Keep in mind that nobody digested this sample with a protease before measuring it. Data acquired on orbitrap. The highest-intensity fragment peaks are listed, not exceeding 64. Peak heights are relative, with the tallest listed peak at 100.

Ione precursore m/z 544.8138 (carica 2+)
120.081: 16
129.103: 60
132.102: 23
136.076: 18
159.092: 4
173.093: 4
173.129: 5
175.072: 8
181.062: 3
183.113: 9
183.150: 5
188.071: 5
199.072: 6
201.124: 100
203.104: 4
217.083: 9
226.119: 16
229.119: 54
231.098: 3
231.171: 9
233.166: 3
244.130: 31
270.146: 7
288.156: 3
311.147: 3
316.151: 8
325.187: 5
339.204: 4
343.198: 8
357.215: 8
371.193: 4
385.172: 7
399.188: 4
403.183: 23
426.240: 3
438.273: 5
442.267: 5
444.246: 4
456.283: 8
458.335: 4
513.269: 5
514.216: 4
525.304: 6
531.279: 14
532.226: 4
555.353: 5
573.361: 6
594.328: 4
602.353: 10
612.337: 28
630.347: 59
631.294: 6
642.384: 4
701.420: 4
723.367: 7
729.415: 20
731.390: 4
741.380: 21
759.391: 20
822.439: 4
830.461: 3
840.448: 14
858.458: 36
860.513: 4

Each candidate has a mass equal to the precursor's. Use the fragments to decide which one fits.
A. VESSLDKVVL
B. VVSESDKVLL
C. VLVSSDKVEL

A: VESSLDKVVL. Matching the b and y ions to the spectrum gives 11 for A, 1 for B and 2 for C.

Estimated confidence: 99%
Identified fragments:
| m/z | ion |
|---|---|
| 132.102 | y(1)+ |
| 175.072 | int SS |
| 199.072 | int ES-H2O |
| 201.124 | a(2)+ |
| 217.083 | int ES |
| 229.119 | b(2)+ |
| 231.171 | y(2)+ |
| 244.130 | int DK |
| 288.156 | a(3)+ |
| 316.151 | b(3)+ |
| 343.198 | int DKV |
| 357.215 | int LDK |
| 371.193 | b(7)-H2O++ |
| 385.172 | b(4)-H2O+ |
| 403.183 | b(4)+ |
| 442.267 | int DKVV |
| 444.246 | int SLDK |
| 456.283 | int LDKV |
| 458.335 | y(4)+ |
| 555.353 | y(5)-H2O+ |
| 573.361 | y(5)+ |
| 631.294 | b(6)+ |
| 731.390 | a(7)+ |
| 741.380 | b(7)-H2O+ |
| 759.391 | b(7)+ |
| 830.461 | a(8)+ |
| 840.448 | b(8)-H2O+ |
| 858.458 | b(8)+ |
| 860.513 | y(8)+ |